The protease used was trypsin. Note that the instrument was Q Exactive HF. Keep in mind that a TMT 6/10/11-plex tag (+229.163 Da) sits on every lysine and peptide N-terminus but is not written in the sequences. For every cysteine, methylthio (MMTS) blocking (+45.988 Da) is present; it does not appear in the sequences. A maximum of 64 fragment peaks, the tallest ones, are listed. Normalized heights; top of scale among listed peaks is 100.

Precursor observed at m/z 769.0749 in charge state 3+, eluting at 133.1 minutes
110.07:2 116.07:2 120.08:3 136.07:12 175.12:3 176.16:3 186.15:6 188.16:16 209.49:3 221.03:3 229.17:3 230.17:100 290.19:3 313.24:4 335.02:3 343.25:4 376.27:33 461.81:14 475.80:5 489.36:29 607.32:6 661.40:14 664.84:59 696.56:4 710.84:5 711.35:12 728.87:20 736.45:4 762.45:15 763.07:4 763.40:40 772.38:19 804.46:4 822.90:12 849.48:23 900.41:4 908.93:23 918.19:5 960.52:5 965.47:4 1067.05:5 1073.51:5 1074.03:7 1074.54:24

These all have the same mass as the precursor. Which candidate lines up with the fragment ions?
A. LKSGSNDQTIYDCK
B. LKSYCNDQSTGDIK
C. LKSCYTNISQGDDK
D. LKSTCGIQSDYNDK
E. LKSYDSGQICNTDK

Option B, LKSYCNDQSTGDIK.

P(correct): 99%
Labelled peaks:
136.07 → imm. Y
230.17 → tag ion
343.25 → b1
376.27 → y1
475.80 → b4++
489.36 → y2
607.32 → b6++
661.40 → y4
664.84 → b7++
728.87 → b8++
762.45 → y5
763.07 → parent-H2O+++
763.40 → parent-NH3+++
772.38 → b9++
822.90 → b10++
849.48 → y6
900.41 → b12-NH3++
908.93 → b12++
960.52 → y7-NH3
965.47 → b13++